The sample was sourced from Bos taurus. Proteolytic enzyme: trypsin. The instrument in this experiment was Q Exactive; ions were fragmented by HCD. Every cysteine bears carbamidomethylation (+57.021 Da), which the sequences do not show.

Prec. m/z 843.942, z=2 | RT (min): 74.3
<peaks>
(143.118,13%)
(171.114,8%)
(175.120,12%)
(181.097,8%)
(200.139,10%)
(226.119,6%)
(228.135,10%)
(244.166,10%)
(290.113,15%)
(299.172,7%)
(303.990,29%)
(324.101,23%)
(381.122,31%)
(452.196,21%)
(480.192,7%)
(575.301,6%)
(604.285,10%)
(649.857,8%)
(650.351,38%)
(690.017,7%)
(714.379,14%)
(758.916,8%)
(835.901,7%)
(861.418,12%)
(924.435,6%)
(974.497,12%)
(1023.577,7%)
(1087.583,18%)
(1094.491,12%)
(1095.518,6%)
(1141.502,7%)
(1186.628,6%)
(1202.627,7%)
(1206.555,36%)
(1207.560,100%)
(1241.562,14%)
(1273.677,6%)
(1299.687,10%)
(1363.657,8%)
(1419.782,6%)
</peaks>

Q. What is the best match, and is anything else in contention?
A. AVDQSVLLM(+15.99)RPEAEL
Estimated confidence: high, 98%

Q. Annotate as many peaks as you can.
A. {"714.379": "y6", "861.418": "y7 +M(+15.99)", "974.497": "y8 +L", "1087.583": "y9 +L", "1186.628": "y10 +V", "1273.677": "y11 +S", "171.114": "b2 +AV", "1023.577": "y9-CH4SO", "143.118": "a2"}

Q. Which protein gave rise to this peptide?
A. Alpha-2-macroglobulin (A2M, Q7SIH1), residues 599 to 613.

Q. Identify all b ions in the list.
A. b2.

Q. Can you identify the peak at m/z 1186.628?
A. Ion: y10. m/z: 1186.628. Corresponds to the last 10 residues (VLLMRPEAEL), charge 1+.

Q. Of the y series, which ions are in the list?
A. y6, y7, y8, y9, y10 and y11.